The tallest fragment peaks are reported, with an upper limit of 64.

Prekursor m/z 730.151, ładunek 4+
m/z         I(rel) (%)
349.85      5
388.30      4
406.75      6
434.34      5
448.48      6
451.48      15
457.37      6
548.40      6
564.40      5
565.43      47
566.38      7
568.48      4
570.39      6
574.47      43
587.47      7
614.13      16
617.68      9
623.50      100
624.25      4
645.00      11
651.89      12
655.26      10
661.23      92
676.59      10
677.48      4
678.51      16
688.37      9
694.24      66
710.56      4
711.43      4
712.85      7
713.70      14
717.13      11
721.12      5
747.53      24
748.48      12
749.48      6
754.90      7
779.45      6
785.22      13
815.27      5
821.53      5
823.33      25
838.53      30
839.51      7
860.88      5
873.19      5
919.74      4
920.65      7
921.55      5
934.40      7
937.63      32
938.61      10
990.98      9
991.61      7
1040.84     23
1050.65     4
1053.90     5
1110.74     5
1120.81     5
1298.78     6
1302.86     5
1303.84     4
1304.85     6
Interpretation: (tmtpro)-QHQNTMEDK(tmtpro)FIVC(cam)LNK(tmtpro) (confidence 0.99)
Monoisotopic mass: 2916.5772 Da | Explained intensity: 74% | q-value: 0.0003 | Order taken from the database: Q1-H2, M6-E7
Peaks accounted for: 623.50 b10^3 | 661.23 b11^3 | 694.24 b12^3 | 565.43 y2 | 574.47 b9^3 | 937.63 y5 | 838.53 y4 | 823.33 b15^3 or y15-H2O^3 | 747.53 b13^3 | 1040.84 b12^2 | 678.51 y3 | 451.48 y1 | 785.22 b14^3 | 645.00 b8^2 | 938.61 y5 isotope | 990.98 b11^2 | 920.65 y5-NH3 | 566.38 y2 isotope | 839.51 y4 isotope | 587.47 b7^2 | 570.39 b2 | 548.40 y2-NH3 | 457.37 b5^2 | 406.75 b4^2 | 1120.81 b13^2 | 1110.74 y13^2 | 821.53 y4-NH3 | 349.85 b3^2 | 434.34 y1-NH3 | 921.55 y5-NH3 isotope | 873.19 y9^2 | 1050.65 y6

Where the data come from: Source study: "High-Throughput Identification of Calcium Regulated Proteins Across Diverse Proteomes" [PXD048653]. The sample under study is from Homo sapiens. Sample details: strain: HEK293T; material: cell lysate, soluble fraction after heating; treatment: thermal gradient 42-62 °C (PISA); fraction: 2. The peptides come from proteins digested with trypsin. Fragmentation by CID; spectra measured on Orbitrap Eclipse. Expect fragment mass errors of up to 0.5 m/z.